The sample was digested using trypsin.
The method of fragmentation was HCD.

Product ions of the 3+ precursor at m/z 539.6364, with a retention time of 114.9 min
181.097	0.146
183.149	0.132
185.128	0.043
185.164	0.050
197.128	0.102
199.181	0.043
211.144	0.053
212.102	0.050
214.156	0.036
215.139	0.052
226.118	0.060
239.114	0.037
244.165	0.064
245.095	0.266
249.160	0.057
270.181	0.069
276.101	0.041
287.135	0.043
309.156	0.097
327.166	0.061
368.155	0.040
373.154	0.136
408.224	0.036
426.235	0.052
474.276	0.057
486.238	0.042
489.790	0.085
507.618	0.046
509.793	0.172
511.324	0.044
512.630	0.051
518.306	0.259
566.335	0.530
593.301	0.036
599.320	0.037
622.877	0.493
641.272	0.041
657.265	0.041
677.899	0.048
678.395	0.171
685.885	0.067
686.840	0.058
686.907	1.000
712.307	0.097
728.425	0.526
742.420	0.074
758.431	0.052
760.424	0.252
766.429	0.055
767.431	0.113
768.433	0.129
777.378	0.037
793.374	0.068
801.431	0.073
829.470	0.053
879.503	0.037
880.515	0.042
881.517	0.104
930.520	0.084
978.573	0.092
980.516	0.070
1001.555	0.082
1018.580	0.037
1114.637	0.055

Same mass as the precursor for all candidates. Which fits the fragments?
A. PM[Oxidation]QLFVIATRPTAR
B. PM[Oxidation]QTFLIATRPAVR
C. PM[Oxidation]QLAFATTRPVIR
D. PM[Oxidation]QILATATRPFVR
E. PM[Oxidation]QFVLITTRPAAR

PM[Oxidation]QILATATRPFVR, choice D. Match counts for b and y ions: 7 for A, 5 for B, 7 for C, 12 for D and 5 for E.

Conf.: 0.99
Assigned peaks: 686.91 (y12^2+), 566.34 (y10^2+), 728.43 (y13-64^2+), 622.88 (y11^2+), 245.10 (b2), 518.31 (y4), 760.42 (y13^2+), 509.79 (y9^2+), 678.40 (y12-17^2+), 181.10 (b2-64), 373.15 (b3), 309.16 (b3-64), 930.52 (y8-17), 1001.56 (y9-17), 474.28 (y8^2+), 1114.64 (y10-17), 829.47 (y7-17), 758.43 (y6-17), 677.90 (y12-18^2+), 185.13 (int(LA)), 486.24 (b4), 276.10 (int(M[Oxidation]Q)), 1018.58 (y9), 599.32 (b5)